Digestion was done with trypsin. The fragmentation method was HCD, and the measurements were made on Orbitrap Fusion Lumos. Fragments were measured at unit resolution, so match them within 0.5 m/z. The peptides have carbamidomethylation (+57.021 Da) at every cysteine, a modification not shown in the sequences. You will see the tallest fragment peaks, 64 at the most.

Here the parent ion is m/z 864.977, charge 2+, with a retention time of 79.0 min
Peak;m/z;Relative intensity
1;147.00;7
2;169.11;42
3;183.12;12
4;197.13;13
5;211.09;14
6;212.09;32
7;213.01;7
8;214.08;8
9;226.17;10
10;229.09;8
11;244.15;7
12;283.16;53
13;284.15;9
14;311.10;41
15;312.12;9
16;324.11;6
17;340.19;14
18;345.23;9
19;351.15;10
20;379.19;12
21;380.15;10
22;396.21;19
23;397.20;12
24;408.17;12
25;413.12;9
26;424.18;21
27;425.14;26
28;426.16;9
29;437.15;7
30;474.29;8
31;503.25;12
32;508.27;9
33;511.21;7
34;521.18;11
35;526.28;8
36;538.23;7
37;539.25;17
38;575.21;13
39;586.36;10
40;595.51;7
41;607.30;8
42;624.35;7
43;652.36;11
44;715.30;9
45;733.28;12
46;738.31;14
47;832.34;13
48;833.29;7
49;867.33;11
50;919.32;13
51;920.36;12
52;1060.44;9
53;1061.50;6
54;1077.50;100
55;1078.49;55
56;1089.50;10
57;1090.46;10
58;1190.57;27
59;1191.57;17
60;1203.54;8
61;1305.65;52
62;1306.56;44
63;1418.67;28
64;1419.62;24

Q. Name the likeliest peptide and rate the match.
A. GGPVIDLPLEYTEVVK
How sure: 99%

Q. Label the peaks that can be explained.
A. y9+ = 1077.50 | y9+ isotope = 1078.49 | a4+ = 283.16 | y11+ = 1305.65 | y11+ isotope = 1306.56 | b4+ = 311.10 | b3+ = 212.09 | y12+ = 1418.67 | y10+ = 1190.57 | y12+ isotope = 1419.62 | b5+ = 424.18 | a5+ = 396.21 | b6+ = 539.25 | y10+ isotope = 1191.57 | y6+ = 738.31 | y5+ = 575.21 | b7+ = 652.36 | b6-H2O+ = 521.18 | y7+ = 867.33 | y9-NH3+ = 1060.44 | y3+ = 345.23 | y4+ = 474.29 | y2-NH3+ = 229.09 | a7+ = 624.35 | a6+ = 511.21 | y1+ = 147.00 | y9-NH3+ isotope = 1061.50

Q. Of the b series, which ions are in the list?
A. b3, b4, b5, b6 and b7.